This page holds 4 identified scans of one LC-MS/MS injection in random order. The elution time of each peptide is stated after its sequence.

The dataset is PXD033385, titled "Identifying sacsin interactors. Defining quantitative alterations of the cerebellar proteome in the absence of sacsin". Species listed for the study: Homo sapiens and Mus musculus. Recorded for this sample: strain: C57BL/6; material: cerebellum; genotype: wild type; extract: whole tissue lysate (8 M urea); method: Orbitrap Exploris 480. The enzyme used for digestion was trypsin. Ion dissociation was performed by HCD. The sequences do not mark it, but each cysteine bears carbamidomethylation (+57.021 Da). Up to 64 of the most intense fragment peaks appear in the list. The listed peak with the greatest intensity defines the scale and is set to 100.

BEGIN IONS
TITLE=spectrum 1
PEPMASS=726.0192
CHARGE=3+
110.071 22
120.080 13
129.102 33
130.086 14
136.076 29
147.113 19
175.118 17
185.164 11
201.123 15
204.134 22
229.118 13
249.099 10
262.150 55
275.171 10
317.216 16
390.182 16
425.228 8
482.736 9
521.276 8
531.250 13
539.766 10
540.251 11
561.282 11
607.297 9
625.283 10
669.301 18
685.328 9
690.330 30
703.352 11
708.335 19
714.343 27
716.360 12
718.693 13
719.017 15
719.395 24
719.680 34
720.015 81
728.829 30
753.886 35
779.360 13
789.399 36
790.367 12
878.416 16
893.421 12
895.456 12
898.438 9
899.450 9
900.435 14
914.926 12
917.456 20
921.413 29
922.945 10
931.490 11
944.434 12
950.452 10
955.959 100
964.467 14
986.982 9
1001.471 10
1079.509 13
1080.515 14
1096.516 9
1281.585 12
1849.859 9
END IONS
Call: QHGRYPGVSNYQVEEDIGK
Confidence in the match: firm, 99%
Fragment assignments: 147.113 (y1+); 204.134 (y2+); 317.216 (y3+); 561.282 (y5+); 690.330 (y6+); 789.399 (y7+); 917.456 (y8+); 1080.515 (y9+); 1281.585 (y11+); 955.959 (y17++); 895.456 (b8+); 1096.516 (b10+); 129.102 (y1-H2O+); 130.086 (y1-NH3+); 899.450 (y8-H2O+); 900.435 (y8-NH3+); 249.099 (b2-NH3+); 625.283 (b5-NH3+); 779.360 (b7-NH3+); 390.182 (b7-NH3++); 878.416 (b8-NH3+); 964.467 (b9-H2O+); 482.736 (b9-H2O++); 1079.509 (b10-NH3+); 539.766 (b10-H2O++); 540.251 (b10-NH3++); 685.328 (b12-H2O++); 921.413 (b16-H2O++); 720.015 (precursor-H2O+++); 201.123 (int(VE-CO)); 229.118 (int(VE)); 110.071 (H immonium); 136.076 (Y immonium)
tR = 31.6 min

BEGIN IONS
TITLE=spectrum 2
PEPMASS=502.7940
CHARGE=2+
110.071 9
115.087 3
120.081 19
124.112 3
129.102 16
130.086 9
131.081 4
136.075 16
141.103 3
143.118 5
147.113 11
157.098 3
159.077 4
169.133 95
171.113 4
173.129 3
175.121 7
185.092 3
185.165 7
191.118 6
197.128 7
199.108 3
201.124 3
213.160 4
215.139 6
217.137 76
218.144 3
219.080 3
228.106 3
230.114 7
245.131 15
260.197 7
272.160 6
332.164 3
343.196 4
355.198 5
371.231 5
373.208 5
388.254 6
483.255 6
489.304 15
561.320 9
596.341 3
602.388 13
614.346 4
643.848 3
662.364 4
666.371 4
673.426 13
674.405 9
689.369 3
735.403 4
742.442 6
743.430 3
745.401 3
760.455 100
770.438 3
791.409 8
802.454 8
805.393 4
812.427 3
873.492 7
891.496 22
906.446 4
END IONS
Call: LMSALTQLK
Confidence in the match: firm, 99%
Fragment assignments: 147.113 (y1+); 260.197 (y2+); 388.254 (y3+); 489.304 (y4+); 602.388 (y5+); 673.426 (y6+); 760.455 (y7+); 891.496 (y8+); 245.131 (b2+); 332.164 (b3+); 129.102 (y1-H2O+); 130.086 (y1-NH3+); 371.231 (y3-NH3+); 742.442 (y7-H2O+); 743.430 (y7-NH3+); 873.492 (y8-H2O+); 217.137 (a2+); 131.081 (int(SA-CO)); 159.077 (int(SA)); 197.128 (int(LT-H2O)); 215.139 (int(LT)); 219.080 (int(MS)); 230.114 (int(TQ)); 272.160 (int(SAL)); 343.196 (int(LTQ)); 373.208 (int(SALT))
tR = 42.4 min

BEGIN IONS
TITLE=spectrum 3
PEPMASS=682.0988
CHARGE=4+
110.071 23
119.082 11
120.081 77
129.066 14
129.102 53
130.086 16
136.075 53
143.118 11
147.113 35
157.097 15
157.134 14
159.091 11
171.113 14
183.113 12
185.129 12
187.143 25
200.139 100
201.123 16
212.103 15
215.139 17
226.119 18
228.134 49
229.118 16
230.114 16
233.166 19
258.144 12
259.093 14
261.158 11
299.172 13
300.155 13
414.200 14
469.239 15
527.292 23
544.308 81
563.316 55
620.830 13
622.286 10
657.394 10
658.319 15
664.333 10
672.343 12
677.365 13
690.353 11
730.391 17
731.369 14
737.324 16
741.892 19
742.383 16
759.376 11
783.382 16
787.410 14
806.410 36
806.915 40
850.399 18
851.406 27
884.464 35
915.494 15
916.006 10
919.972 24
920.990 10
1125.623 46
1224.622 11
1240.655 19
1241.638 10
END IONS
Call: NIADLMTQAGVEELDPENKIPTAQK
Confidence in the match: firm, 99%
Fragment assignments: 147.113 (y1+); 544.308 (y5+); 657.394 (y6+); 1125.623 (y10+); 563.316 (y10++); 1240.655 (y11+); 620.830 (y11++); 677.365 (y12++); 741.892 (y13++); 806.410 (y14++); 884.464 (y16++); 919.972 (y17++); 228.134 (b2+); 299.172 (b3+); 414.200 (b4+); 527.292 (b5+); 658.319 (b6+); 759.376 (b7+); 129.102 (y1-H2O+); 130.086 (y1-NH3+); 258.144 (y2-NH3+); 200.139 (a2+); 129.066 (int(AG)); 157.097 (int(GV)); 157.134 (int(IA-CO)); 185.129 (int(IA)); 201.123 (int(DL-CO)); 212.103 (int(TQ-H2O)); 229.118 (int(DL)); 230.114 (int(TQ)); 259.093 (int(EE)); 300.155 (int(IAD)); 469.239 (int(PENK)); 806.915 (y14++ isotope)
tR = 69.2 min

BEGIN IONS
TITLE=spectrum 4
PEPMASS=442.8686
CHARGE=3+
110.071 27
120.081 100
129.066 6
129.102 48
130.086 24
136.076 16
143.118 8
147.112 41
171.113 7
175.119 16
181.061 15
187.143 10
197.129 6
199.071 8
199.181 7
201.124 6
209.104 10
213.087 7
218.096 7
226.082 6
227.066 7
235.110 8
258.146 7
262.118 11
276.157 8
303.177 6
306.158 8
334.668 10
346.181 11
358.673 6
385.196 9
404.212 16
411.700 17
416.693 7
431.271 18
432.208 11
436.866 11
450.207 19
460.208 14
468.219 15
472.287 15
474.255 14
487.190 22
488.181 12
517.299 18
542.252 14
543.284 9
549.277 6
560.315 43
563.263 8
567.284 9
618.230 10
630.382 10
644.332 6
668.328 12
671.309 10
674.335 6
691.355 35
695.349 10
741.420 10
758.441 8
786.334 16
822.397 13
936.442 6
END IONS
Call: QDFNMMEQRK
Confidence in the match: firm, 99%
Fragment assignments: 147.112 (y1+); 431.271 (y3+); 560.315 (y4+); 691.355 (y5+); 346.181 (y5++); 822.397 (y6+); 411.700 (y6++); 936.442 (y7+); 542.252 (y8++); 129.102 (y1-H2O+); 130.086 (y1-NH3+); 543.284 (y4-NH3+); 674.335 (y5-NH3+); 460.208 (y7-NH3++); 226.082 (b2-H2O+); 227.066 (b2-NH3+); 487.190 (b4-H2O+); 488.181 (b4-NH3+); 618.230 (b5-H2O+); 436.866 (precursor-H2O+++); 262.118 (int(FN)); 120.081 (F immonium)
tR = 24.9 min